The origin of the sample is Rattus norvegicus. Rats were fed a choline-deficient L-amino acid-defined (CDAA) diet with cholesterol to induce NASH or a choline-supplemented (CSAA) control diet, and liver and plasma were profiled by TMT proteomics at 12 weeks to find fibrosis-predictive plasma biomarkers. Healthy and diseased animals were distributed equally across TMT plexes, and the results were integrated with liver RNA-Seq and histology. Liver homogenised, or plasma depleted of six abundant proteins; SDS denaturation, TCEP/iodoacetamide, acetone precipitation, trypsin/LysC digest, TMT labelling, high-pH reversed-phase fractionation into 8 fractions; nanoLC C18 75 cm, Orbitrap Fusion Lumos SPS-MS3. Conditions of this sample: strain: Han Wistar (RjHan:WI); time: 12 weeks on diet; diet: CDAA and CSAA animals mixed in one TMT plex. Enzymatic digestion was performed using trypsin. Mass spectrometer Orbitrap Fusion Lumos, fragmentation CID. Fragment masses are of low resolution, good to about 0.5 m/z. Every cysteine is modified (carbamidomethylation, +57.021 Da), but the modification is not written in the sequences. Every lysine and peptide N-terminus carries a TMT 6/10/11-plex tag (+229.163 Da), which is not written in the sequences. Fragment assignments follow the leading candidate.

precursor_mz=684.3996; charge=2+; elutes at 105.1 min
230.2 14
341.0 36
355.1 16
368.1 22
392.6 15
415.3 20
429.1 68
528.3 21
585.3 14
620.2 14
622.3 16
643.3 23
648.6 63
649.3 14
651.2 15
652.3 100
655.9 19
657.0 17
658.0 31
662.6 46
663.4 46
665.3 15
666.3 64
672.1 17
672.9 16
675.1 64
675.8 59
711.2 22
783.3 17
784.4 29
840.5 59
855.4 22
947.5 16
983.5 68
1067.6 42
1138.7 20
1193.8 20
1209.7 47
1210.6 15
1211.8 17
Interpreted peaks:
840.5 y9+
1067.6 y11+ +NL
415.3 b2+ +AN
528.3 b3+ +L
585.3 b4+ +G
784.4 b7+ +AGA
855.4 b8+ +A
983.5 b9+ +Q
1193.8 b11+ +PL
675.1 p-H2O++
Candidate peptides:
* ANLGAGAAQPLR (confidence 99%)
Modifications: only the fixed ones
Theoretical neutral mass: 1366.7884 Da
Precursor error: -2.7 ppm
Neutral mass: 1366.785 Da
Cleavage: one end was not made by the enzyme